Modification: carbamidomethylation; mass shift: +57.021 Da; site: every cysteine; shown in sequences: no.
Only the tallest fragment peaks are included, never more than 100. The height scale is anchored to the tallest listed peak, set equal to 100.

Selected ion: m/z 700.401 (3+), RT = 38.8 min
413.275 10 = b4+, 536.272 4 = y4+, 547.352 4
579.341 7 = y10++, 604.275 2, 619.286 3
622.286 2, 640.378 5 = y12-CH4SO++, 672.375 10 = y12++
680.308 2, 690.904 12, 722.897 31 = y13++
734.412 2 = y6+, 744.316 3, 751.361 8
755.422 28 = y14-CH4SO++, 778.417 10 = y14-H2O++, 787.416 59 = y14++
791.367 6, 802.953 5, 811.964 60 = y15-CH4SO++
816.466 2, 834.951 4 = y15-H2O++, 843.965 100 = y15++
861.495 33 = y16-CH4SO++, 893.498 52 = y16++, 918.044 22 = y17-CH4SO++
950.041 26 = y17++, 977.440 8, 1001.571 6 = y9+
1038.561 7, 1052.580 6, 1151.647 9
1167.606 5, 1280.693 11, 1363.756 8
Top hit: SLLVIETADRPGLVVEM(ox)IK (0.99)
Chemical formula: C93H163N23O29S; Share of listed intensity explained: 82%; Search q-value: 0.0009; Order not fixed by the main ion series: S1-L2, A8-D9, P11-L13, E16-K19

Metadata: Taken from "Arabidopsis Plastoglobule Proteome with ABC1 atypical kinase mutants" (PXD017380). Origin (species): Arabidopsis thaliana. Experimental condition: strain: Col-0; time: 2.5 weeks growth; medium: soil, 16 hour photoperiod. The proteins were cleaved with trypsin. Data were collected on Q Exactive.